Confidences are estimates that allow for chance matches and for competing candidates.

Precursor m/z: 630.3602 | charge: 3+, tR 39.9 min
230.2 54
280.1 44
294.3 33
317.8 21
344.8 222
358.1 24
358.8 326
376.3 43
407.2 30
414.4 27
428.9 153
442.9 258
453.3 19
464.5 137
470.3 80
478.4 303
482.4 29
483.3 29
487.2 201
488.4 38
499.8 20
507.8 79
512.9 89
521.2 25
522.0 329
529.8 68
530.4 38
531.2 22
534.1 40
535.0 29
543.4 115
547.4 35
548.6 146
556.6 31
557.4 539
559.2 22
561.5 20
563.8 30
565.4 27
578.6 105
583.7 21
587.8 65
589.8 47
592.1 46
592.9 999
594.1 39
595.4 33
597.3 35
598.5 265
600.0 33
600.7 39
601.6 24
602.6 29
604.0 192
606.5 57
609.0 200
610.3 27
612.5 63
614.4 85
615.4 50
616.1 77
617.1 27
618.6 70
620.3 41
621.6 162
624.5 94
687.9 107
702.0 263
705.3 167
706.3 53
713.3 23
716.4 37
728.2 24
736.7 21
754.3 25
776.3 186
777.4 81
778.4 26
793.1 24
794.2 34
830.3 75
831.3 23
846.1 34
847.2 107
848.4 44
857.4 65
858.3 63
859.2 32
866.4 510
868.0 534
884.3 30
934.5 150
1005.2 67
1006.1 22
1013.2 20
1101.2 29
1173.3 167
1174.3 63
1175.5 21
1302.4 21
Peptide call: [+229.1629]-K[+229.1629]EPAASAAAFPSQR
ID confidence: very high, 99%
Runners-up: -
Theoretical neutral mass: 1888.0572 Da
Error: +0.8 ppm
Matched intensity: 52%
Backbone bonds with an ion: 8 of 13
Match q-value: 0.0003
Species: Homo sapiens
Observed mass: 1888.059 Da
Ions assigned: 358.8 b2^2+, 442.9 b4^2+, 470.3 y4-17, 478.4 b5^2+, 487.2 y4, 522.0 b6^2+, 548.6 b7-18^2+ or b7-17^2+, 557.4 b7^2+, 592.9 b8^2+, 624.5 precursor-18^3+, 702.0 b10^2+, 705.3 y6, 706.3 y6 M+1, 716.4 b2, 776.3 y7, 777.4 y7 M+1, 847.2 y8, 848.4 y8 M+1, 866.4 b4-18, 934.5 y9, 1173.3 y12, 1174.3 y12 M+1, 1302.4 y13

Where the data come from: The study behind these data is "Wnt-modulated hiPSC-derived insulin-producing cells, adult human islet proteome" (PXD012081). Biological source: Homo sapiens. The protease here was trypsin. Instrument: Orbitrap Fusion (fragmentation by CID). The fragment scans are low resolution (about ±0.5 m/z).